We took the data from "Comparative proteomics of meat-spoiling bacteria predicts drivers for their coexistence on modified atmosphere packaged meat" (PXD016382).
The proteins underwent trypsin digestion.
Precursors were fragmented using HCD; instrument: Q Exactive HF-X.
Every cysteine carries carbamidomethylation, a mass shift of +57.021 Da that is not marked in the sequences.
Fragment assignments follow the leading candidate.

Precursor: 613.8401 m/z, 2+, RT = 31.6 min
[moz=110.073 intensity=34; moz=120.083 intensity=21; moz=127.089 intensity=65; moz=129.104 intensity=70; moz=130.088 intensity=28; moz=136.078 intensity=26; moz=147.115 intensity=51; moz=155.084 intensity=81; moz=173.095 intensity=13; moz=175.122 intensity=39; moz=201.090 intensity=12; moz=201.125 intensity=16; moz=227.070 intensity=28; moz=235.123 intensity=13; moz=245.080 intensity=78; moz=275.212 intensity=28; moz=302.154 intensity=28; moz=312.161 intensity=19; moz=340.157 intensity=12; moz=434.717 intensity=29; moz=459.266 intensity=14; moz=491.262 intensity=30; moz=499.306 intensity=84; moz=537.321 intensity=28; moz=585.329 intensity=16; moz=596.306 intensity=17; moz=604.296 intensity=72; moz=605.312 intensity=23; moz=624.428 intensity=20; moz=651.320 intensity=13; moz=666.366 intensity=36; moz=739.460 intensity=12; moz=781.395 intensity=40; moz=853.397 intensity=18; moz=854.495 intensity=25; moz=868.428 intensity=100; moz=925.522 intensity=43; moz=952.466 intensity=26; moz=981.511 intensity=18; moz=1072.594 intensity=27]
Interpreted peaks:
m/z 147.12: y(1) +K
m/z 275.21: y(2) +K
m/z 624.43: y(5) +HLV
m/z 739.46: y(6) +D
m/z 925.52: y(8) +AD
m/z 1072.59: y(9) +F
m/z 585.33: y(10)^2 +P
m/z 155.08: b(2) +GP
m/z 302.15: b(3) +F
m/z 853.40: b(8)
m/z 952.47: b(9) +V
m/z 129.10: y(1)-18
m/z 130.09: y(1)-17
m/z 127.09: a(2)
m/z 110.07: imm(H)
m/z 120.08: imm(F)
Sequence: GPFADDHLVKK (confidence 99%)
Mods: none; Formula: C56H87N15O16; Error: +16.4 ppm; Share of listed intensity explained: 42%; Protein's organism: Brochothrix thermosphacta; Measured neutral mass: 1225.666 Da